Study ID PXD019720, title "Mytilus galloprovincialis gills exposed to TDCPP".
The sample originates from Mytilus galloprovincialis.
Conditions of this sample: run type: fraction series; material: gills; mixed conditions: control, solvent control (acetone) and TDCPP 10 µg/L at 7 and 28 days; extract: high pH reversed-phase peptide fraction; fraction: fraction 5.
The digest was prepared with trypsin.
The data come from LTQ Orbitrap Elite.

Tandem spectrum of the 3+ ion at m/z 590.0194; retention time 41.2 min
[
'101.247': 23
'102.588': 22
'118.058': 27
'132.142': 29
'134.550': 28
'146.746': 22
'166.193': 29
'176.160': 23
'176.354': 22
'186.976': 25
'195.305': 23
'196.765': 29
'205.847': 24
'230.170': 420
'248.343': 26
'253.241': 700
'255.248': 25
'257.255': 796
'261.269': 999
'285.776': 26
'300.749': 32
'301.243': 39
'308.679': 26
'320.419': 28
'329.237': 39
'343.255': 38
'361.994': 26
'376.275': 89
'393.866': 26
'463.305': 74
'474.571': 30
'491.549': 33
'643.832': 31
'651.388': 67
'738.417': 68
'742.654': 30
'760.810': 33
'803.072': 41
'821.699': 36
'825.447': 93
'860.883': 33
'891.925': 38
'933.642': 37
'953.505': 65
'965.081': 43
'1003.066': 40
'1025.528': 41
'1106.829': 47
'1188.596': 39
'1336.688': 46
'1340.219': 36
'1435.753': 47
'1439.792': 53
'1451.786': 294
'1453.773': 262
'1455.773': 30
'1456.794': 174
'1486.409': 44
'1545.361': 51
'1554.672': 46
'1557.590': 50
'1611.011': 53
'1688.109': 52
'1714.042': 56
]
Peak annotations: [(230.170, "tag ion"), (301.243, "a1"), (329.237, "b1"), (376.275, "y1"), (463.305, "y2"), (651.388, "y4"), (738.417, "y5"), (825.447, "y6"), (953.505, "y7"), (1439.792, "y9")]
ID: (tmt)-VK(tmt)EQSSTSSK(tmt)
Confidence in the match: probable, 90%
Modified residues: a TMT 6/10/11-plex tag on the N-terminus, a TMT 6/10/11-plex tag on K2 and a TMT 6/10/11-plex tag on K10
Chemical formula: C67[13C]12H137N16[15N]3O25
Calculated mass: 1767.0347 Da
Explained intensity: 17%
Bond coverage: 7 of 9
From protein: UNC-45/Cro1/She4 central domain-containing protein (MGAL_10B026981, A0A8B6ECI2)
Organism: Mytilus galloprovincialis
Neutral mass: 1767.036 Da